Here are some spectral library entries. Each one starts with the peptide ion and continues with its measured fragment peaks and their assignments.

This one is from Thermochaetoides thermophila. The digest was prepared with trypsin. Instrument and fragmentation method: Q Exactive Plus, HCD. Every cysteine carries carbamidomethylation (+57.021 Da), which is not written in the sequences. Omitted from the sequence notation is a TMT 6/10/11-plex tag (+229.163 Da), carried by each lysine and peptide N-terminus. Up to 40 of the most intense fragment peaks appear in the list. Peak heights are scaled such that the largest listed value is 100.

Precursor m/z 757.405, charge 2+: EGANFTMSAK
173.470|11
176.159|6
230.170|79 [cleaved tag]
248.180|16
331.217|14 [a1+]
359.212|34 [b1+]
376.275|39 [y1+]
416.233|14 [b2+]
447.312|20 [y2+]
459.276|14 [a3+]
487.270|20 [b3+]
534.344|37 [y3+]
559.293|7
573.318|6 [a4+]
601.313|34 [b4+]
658.360|9
665.385|28 [y4+]
720.386|19
729.396|12
735.394|13
748.392|46
748.895|55 [precursor-NH3++]
766.433|38 [y5+]
786.492|15
821.436|6 [a6+]
849.429|28 [b6+]
857.531|8
913.500|23 [y6+]
980.470|18 [b7+]
1027.543|22 [y7+]
1067.501|19 [b8+]
1098.581|7 [y8+]
1138.536|14 [b9+]
1155.601|31 [y9+]
1284.643|20
1338.661|10
1339.656|11
1341.672|7
1355.681|36
1356.679|100
Probability: 0.99

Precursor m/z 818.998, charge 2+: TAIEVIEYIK
173.460|11
173.470|65
176.159|7
230.170|65 [cleaved tag]
287.190|7
303.222|12 [a1+]
331.217|38 [b1+]
374.257|10 [a2+]
376.274|74 [y1+]
397.285|7
402.253|58 [b2+]
487.341|11 [a3+]
489.359|39 [y2+]
515.337|49 [b3+]
616.385|12 [a4+]
644.380|80 [b4+]
652.422|42 [y3+]
743.448|69 [b5+]
763.449|8 [y4-H2O+]
781.463|54 [y4+]
797.487|6
809.401|12
809.992|29 [precursor-H2O++]
856.532|49 [b6+]
894.546|60 [y5+]
922.483|10
985.574|67 [b7+]
993.617|40 [y6+]
1051.525|7
1120.639|9 [a8+]
1122.657|59 [y7+]
1148.637|47 [b8+]
1235.744|28 [y8+]
1261.720|20 [b9+]
1306.779|24 [y9+]
1407.828|18
1462.838|7
1478.863|20
1479.861|100
1482.871|50
Probability: 0.99

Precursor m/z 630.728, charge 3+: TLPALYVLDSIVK
120.080|4
136.075|54 [imm(Y)]
173.469|11
213.159|3 [int. VL]
230.169|8 [cleaved tag]
235.143|3 [int. YV-CO]
248.179|3
263.138|3 [int. YV]
298.139|6 [int. LDS-H2O]
316.149|4 [int. LDS]
328.186|3 [int. VLD]
363.240|11
376.275|41 [y1+]
397.208|3
433.296|3
444.301|9 [b2+]
444.772|24
474.340|5
475.343|99 [y2+]
481.326|2
494.307|12
587.881|4
588.426|13 [y3+]
612.393|34 [b4+]
651.909|2
675.458|23 [y4+]
697.477|4 [a5+]
708.449|2
724.472|4
725.474|100 [b5+]
772.475|5 [y5-H2O+]
788.444|2
790.486|37 [y5+]
860.541|5 [a6+]
885.557|3 [y6-H2O+]
887.537|3
888.537|75 [b6+]
903.569|16 [y6+]
987.605|25 [b7+]
1284.737|9 [b10-H2O+]
Probability: 0.99

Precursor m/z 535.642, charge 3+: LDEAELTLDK
102.055|7 [imm(E)]
187.144|14 [int. LT-CO]
197.128|6 [int. LT-H2O]
201.087|2 [int. EA]
215.139|7 [int. LT]
225.123|2
230.170|9 [cleaved tag]
299.061|6
302.696|2 [y3++]
308.160|2
326.170|2
329.683|2
343.253|2 [b1+]
376.275|41 [y1+]
415.036|3
458.280|8 [b2+]
490.299|3
491.302|92 [y2+]
492.265|3
501.269|6
529.639|3 [precursor-H2O+++]
559.329|2 [a3+]
587.323|24 [b3+]
604.386|45 [y3+]
630.365|4 [a4+]
658.360|39 [b4+]
687.423|2 [y4-H2O+]
705.434|31 [y4+]
715.418|2
759.408|12 [a5+]
769.393|2 [b5-H2O+]
786.401|4
787.403|100 [b5+]
800.508|2 [y5-H2O+]
818.518|4 [y5+]
872.493|3 [a6+]
900.487|21 [b6+]
957.508|2
983.524|15 [b7-H2O+]
1001.534|6 [b7+]
Probability: 0.99

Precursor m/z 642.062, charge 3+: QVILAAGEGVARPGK
230.170|48 [cleaved tag]
248.180|14
330.233|11 [a1+]
358.228|36 [b1+]
376.275|24 [y1+]
432.229|11
457.294|68 [b2+]
530.349|63 [y3+]
536.306|16
570.381|24 [b3+]
585.842|11 [y10++]
590.317|9
607.343|23
621.361|22 [y11++]
636.059|12 [precursor-H2O+++]
636.390|18 [precursor-NH3+++]
669.424|10 [y4-NH3+]
677.344|10
677.903|37 [y12++]
678.388|22
683.465|19 [b4+]
697.918|21 [b12++]
734.445|48 [y13++]
740.461|13 [y5-NH3+]
754.502|22 [b5+]
783.978|57 [y14++]
806.439|12
825.539|12 [b6+]
848.008|18
883.527|28
884.027|100
885.532|82
891.444|16
1005.486|23
1011.603|13 [b8+]
1068.626|10 [b9+]
1099.643|11 [y9+]
1129.643|13
1170.679|9 [y10+]
1241.716|11 [y11+]
Probability: 0.99